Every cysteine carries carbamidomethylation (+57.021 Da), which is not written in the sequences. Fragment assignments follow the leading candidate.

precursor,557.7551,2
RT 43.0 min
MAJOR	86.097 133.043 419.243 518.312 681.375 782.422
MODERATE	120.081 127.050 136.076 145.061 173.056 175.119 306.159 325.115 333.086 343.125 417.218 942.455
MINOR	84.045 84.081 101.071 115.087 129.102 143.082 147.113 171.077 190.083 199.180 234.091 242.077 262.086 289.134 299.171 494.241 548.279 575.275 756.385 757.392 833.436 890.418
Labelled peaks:
86.097 imm(L/I)
133.043 imm(C(cam))
136.076 imm(Y)
145.061 a2
173.056 b2
175.119 y1
234.091 int. CT-CO
262.086 int. CT
289.134 y2-NH3
306.159 y2
333.086 b3
419.243 y3
518.312 y4
681.375 y5
782.422 y6
942.455 y7
Putative peptide: GN[Deamidated]CTYVLMR
Assignment confidence: 99%
Formula: C46H75N13O15S2; Calculated monoisotopic mass: 1113.4947 Da; Precursor mass error: +0.8 ppm; Explained intensity: 71%; Source protein: Mucin-5B (MUC5B, Q9HC84); Protein positions: 5095-5103; Neutral mass: 1113.496 Da

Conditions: Source species: Homo sapiens. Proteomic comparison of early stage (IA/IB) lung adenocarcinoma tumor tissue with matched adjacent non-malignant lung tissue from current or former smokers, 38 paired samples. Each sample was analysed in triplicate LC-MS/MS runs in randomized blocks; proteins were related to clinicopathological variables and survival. The peptides come from proteins digested with trypsin. Fragmentation = HCD.